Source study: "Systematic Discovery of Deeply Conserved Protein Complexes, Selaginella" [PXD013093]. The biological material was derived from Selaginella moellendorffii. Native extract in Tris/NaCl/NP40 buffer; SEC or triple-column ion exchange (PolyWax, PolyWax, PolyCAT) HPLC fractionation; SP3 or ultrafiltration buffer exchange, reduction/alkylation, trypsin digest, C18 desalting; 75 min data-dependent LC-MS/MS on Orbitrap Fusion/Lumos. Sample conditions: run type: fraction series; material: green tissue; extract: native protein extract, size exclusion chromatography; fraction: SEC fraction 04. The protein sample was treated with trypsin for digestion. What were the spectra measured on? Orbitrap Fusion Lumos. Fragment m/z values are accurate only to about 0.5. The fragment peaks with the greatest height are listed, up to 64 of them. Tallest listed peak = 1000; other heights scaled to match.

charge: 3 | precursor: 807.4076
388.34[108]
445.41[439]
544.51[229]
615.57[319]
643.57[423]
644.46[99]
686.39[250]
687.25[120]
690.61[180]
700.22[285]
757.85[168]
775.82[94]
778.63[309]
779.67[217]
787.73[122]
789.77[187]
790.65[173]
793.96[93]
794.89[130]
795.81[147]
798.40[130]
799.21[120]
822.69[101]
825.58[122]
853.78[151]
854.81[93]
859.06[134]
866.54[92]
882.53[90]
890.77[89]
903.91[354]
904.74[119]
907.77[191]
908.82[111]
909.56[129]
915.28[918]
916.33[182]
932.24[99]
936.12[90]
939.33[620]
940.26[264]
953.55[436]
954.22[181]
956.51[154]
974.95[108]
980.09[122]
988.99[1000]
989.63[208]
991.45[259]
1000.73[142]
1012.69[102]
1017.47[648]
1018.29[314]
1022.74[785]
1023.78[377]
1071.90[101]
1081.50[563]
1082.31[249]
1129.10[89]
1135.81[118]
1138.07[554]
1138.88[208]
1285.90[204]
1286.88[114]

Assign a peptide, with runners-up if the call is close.
KGYEVLYM[Oxidation]VDAIDEYAVGQLK
Reliability: high, 99%

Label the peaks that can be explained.
1022.74 is y9 | 1017.47 is b18++ | 939.33 is b16++ | 1081.50 is b19++ | 445.41 is y4 | 643.57 is b11++ | 1023.78 is y9 M+1 | 903.91 is b15++ | 615.57 is y6 | 778.63 is y7 | 700.22 is b12++ | 544.51 is y5 | 1285.90 is b11 | 907.77 is y8 | 690.61 is b6 | 757.85 is b13++ | 1000.73 is b8 | 825.58 is a7 | 1135.81 is y10 | 1286.88 is b11 M+1 | 908.82 is y8 M+1 | 388.34 is y3